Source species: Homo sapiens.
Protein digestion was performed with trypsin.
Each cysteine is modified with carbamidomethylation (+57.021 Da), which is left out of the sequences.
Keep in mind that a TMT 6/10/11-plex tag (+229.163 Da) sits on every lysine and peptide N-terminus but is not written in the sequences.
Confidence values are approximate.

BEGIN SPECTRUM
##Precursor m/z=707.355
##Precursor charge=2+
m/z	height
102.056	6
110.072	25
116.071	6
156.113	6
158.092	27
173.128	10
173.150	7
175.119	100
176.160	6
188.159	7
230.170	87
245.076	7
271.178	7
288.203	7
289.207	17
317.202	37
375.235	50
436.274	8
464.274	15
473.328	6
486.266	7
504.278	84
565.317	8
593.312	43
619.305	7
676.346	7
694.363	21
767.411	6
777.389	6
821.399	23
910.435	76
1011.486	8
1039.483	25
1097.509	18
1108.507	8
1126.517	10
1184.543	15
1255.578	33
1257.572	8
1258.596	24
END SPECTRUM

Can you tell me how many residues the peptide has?
It has 10 residues.

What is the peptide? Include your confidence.
1. SFETTDESLR | 99%

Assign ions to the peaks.
175.119 -> y1, 288.203 -> y2, 375.235 -> y3, 504.278 -> y4, 619.305 -> y5, 821.399 -> y7, 1097.509 -> y9, 317.202 -> b1, 464.274 -> b2, 593.312 -> b3, 694.363 -> b4, 910.435 -> b6, 1039.483 -> b7, 1126.517 -> b8, 158.092 -> y1-NH3, 271.178 -> y2-NH3, 486.266 -> y4-H2O, 676.346 -> b4-H2O, 1108.507 -> b8-H2O, 289.207 -> a1, 436.274 -> a2, 565.317 -> a3, 1011.486 -> a7, 245.076 -> int DE, 102.056 -> immonium E, 230.170 -> cleaved tag

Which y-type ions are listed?
y1, y2, y3, y4, y5, y7 and y9.

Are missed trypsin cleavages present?
Zero missed sites.

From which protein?
Heterogeneous nuclear ribonucleoprotein A1 (HNRNPA1, P09651), residues 22 to 31 (other genes whose proteins hold it: 2).

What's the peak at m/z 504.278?
The peak at m/z 504.278 belongs to y4, i.e. the last 4 residues (ESLR), charge 1+.